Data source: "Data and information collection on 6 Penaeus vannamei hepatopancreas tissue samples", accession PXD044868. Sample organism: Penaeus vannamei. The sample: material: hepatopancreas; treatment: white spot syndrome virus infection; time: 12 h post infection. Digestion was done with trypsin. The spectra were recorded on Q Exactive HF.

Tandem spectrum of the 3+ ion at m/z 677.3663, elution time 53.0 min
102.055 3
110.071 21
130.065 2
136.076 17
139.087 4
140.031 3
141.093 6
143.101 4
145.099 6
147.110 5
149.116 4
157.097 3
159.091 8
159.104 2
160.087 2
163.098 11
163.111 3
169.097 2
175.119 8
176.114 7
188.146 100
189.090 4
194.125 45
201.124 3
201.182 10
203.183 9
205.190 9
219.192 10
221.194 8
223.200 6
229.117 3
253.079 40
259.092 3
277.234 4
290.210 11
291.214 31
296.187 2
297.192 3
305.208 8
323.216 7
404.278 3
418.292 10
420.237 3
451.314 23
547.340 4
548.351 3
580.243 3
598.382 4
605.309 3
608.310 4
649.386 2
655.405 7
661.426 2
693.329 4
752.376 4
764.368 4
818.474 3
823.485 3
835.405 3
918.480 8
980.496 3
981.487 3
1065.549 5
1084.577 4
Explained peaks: y1 = 451.314; Imm-Y = 136.076; b1 = 418.292; b7 = 918.480; y3 = 655.405; b8 = 1065.549; y2 = 598.382; b2 = 547.340; Imm-E = 102.055; y4 = 818.474; y8-NH3++ = 605.309
Potential peptides:
- (itraq8)-LEAEGGGFFYGFK(itraq8), high
Modifications: an iTRAQ 8-plex tag on the N-terminus and an iTRAQ 8-plex tag on K13; Chemical formula: C83[13C]14H140N20[15N]2O25; Theoretical neutral mass: 2029.0770 Da; Error: +0.0 ppm; Explained intensity: 16%; Bond coverage: 8 of 12; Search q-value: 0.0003; Taxon: Penaeus vannamei; Measured neutral mass: 2029.077 Da